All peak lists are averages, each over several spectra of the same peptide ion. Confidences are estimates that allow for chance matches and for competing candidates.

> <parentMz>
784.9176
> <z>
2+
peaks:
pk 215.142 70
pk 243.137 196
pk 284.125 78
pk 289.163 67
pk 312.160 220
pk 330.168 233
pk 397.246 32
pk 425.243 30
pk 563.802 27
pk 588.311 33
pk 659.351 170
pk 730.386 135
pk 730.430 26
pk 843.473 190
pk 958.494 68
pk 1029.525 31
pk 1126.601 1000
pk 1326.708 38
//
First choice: LESLPADLAAAVEGGR, very high
Modifications: none
Theoretical neutral mass: 1567.8206 Da
Explained intensity: 98%
Backbone bonds with an ion: 10 of 15
Residues the ladder does not order: L1-E2, A11-E13, G14-R16
Annotated peaks:
- 289.16: y3
- 588.31: y6
- 659.35: y7
- 730.39: y8
- 843.47: y9
- 958.49: y10
- 1029.53: y11
- 1126.60: y12
- 563.80: y12^2
- 1326.71: y14
- 243.14: b2
- 330.17: b3
- 312.16: b3-H2O
- 425.24: b4-H2O
- 215.14: a2
- 284.13: int(PAD)

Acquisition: The sample was prepared from Zea mays. Fragmentation used: CID.